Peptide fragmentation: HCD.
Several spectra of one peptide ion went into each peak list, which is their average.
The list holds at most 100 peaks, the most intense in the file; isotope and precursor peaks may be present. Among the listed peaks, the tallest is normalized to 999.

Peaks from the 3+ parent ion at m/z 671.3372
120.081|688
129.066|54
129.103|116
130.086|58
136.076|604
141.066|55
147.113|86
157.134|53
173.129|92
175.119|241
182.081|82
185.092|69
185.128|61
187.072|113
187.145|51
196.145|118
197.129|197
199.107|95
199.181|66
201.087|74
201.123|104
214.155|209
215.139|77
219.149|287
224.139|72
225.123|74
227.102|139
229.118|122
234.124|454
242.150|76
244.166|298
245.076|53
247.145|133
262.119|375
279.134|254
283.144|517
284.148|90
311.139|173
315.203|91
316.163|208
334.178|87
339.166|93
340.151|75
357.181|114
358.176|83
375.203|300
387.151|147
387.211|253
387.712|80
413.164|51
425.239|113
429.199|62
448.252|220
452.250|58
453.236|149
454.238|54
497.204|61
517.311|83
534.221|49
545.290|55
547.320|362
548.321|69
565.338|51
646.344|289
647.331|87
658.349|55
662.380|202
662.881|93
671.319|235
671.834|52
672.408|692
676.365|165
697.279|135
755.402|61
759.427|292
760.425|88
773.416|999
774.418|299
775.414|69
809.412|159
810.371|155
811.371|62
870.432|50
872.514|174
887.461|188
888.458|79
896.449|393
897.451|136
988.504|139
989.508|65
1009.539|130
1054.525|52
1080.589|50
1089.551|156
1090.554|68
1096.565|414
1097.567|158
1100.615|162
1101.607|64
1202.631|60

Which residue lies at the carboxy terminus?
Arginine (R)

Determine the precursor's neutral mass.
Take the m/z, subtract 1.00728, multiply what remains by 3, and you get 2010.990 Da.

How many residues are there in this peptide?
It has 18 residues.

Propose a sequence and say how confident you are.
YFADEAIITTNPEVSSVR
Posterior probability: 0.99
Also possible: none close

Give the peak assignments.
  175.119 y1
  448.252 y4
  547.320 y5
  676.365 y6
  773.416 y7
  387.211 y7++
  887.461 y8
  988.504 y9
  1089.551 y10
  545.290 y10++
  1202.631 y11
  311.139 b2
  497.204 b4
  697.279 b6
  810.371 b7
  755.402 y7-H2O
  870.432 y8-NH3
  283.144 a2
  387.151 ADEA internal
  429.199 DEAI internal
  120.081 imm F
  136.076 imm Y
  284.148 a2 iso1
  387.712 y7++ iso1
  548.321 y5 iso1
  774.418 y7 iso1
  775.414 y7 iso2
  811.371 b7 iso1
  888.458 y8 iso1
  989.508 y9 iso1
  1090.554 y10 iso1

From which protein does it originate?
Septum site-determining protein MinD (minD, P0AEZ3), residues 134 to 151.